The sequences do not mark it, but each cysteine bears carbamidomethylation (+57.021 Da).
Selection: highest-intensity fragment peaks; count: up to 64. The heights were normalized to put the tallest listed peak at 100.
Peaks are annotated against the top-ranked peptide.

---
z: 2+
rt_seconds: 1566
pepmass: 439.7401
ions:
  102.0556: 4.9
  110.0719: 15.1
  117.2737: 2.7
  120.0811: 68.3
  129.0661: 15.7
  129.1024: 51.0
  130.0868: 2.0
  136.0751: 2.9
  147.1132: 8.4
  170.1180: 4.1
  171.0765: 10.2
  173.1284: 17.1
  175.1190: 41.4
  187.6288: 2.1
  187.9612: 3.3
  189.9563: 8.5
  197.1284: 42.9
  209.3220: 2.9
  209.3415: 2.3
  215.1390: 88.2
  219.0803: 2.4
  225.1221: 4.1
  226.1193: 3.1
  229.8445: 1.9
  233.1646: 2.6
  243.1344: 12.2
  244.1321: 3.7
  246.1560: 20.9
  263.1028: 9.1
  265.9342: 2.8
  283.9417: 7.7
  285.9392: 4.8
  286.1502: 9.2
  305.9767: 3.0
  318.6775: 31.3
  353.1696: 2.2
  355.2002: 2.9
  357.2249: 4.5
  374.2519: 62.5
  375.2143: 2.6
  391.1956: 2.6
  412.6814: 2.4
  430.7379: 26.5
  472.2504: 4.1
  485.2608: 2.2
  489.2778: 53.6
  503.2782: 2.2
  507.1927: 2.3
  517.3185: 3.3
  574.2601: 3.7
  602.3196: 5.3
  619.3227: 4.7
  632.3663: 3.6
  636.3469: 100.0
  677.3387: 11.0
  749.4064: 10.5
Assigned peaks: y5 at 636.3469 | a2 at 215.1390 | imm F at 120.0811 | y3 at 374.2519 | y4 at 489.2778 | y1 at 175.1190 | y5 2+ at 318.6775 | parent-H2O 2+ at 430.7379 | y2 at 246.1560 | b2 at 243.1344 | int(FD) at 263.1028 | a1 at 102.0556 | y5-NH3 at 619.3227 | y3-NH3 at 357.2249 | y4-NH3 at 472.2504 | b2-H2O at 225.1221 | int(FDK) at 391.1956
Potential peptides: {"EIFDKAR": "very high"}
Mods: none | Chemical formula: C39H63N11O12 | Error: -0.1 ppm | Intensity explained: 65% | Bond coverage: 5 of 6 | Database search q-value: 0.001 | Source protein: Transitional endoplasmic reticulum ATPase (VCP, P55072) | Taxon: Homo sapiens | Neutral mass: 877.466 Da | Order taken from the database: E1-I2

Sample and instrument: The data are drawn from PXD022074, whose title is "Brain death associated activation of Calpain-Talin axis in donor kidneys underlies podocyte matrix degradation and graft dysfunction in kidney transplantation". Sample: Homo sapiens. Sample details: run type: fraction series; material: kidney cortex biopsy, pooled; fraction: gel slice 07. Protein cleavage by trypsin. Run on Q Exactive HF.